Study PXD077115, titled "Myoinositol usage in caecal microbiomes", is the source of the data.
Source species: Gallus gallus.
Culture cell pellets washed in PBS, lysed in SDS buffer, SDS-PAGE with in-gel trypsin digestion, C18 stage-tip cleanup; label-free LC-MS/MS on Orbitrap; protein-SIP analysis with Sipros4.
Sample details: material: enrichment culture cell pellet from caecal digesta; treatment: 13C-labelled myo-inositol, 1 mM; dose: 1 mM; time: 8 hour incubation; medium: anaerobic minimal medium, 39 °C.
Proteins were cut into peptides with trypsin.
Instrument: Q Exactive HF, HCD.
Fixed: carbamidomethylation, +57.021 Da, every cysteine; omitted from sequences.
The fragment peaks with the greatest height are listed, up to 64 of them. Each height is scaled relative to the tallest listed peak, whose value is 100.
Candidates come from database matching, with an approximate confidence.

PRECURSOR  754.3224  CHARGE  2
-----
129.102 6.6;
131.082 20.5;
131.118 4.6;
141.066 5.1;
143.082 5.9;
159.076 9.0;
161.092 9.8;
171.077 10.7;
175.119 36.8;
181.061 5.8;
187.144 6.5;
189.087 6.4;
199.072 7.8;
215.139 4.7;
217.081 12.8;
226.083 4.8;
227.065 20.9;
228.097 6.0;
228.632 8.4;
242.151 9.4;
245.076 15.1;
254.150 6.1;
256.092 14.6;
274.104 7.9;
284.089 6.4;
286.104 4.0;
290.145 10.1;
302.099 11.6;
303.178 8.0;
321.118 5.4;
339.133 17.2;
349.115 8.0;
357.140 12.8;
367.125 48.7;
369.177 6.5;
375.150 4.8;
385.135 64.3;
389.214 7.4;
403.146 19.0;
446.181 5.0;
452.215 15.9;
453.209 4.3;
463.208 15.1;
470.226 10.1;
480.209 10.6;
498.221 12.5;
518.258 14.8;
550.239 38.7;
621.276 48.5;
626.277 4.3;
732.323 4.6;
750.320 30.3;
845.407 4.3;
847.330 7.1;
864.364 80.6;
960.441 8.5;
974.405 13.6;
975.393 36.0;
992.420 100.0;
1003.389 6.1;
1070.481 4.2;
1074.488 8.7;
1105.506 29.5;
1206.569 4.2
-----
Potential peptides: {"EDGTIQNEASCQR": "99%"}
Modified residues: only the fixed ones
Theoretical neutral mass: 1506.6369 Da
Bond coverage: 11 of 12
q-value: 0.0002
From protein: Delta-aminolevulinic acid dehydratase (HDHD3, A0A8V1AB74)
Position in protein: 137-149
Species: Gallus gallus
Measured neutral mass: 1506.630 Da
Matched peaks: 175.119 y_1, 303.178 y_2, 463.208 y_3, 550.239 y_4, 621.276 y_5, 750.320 y_6, 864.364 y_7, 992.420 y_8, 1105.506 y_9, 245.076 b_2, 302.099 b_3, 403.146 b_4, 446.181 y_3-NH3, 847.330 y_7-NH3, 974.405 y_8-H2O, 975.393 y_8-NH3, 227.065 b_2-H2O, 284.089 b_3-H2O, 385.135 b_4-H2O, 498.221 b_5-H2O, 626.277 b_6-H2O, 217.081 a_2, 274.104 a_3, 375.150 a_4, 131.082 internal-GT-CO, 141.066 internal-GT-H2O, 159.076 internal-GT, 187.144 internal-TI-CO, 215.139 internal-TI, 242.151 internal-IQ